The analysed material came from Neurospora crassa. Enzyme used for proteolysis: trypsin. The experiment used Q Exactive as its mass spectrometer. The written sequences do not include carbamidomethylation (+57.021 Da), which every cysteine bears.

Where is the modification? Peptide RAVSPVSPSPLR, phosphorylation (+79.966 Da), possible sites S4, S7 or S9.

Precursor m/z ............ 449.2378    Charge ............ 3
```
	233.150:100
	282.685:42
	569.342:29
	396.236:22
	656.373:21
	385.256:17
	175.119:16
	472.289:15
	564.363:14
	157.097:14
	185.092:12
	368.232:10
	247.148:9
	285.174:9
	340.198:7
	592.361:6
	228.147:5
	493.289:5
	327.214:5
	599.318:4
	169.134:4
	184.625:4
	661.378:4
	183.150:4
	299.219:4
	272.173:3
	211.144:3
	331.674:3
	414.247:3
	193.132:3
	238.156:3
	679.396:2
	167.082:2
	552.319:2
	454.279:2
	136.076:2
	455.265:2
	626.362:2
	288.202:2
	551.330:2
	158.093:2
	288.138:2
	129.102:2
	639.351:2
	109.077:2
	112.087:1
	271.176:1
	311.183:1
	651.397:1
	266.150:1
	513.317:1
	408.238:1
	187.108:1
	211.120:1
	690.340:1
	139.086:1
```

The residue carrying it is S4: RAVS[Phospho]PVSPSPLR. On the basis of y6 at 656.373 and b6 at 690.340, the site that fits is S4, not S7. Looking at y4 at 472.289, y5 at 569.342 and y6 at 656.373, the match is with S4, not with S9.

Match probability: 99%
What each peak is: y1 at 175.119, y2 at 288.202, y3 at 385.256, y3(2+) at 193.132, y4 at 472.289, y5 at 569.342, y5(2+) at 285.174, y6 at 656.373, b2 at 228.147, b3 at 327.214, b6 at 690.340, y1-NH3 at 158.093, y2-NH3 at 271.176, y3-NH3 at 368.232, y4-H2O at 454.279, y4-NH3 at 455.265, y5-H2O at 551.330, y5-NH3 at 552.319, y6-NH3 at 639.351, b2-NH3 at 211.120, b4-H3PO4 at 396.236, b5-H3PO4 at 493.289, b5-H3PO4(2+) at 247.148, b6-H3PO4 at 592.361, b7-H3PO4 at 679.396, b7-H3PO4(2+) at 340.198, a3 at 299.219, internal SP-CO at 157.097, internal SP-H2O at 167.082, internal PL-CO at 183.150, internal SP at 185.092, internal VS at 187.108, internal PL at 211.144, R-NH3 immonium at 112.087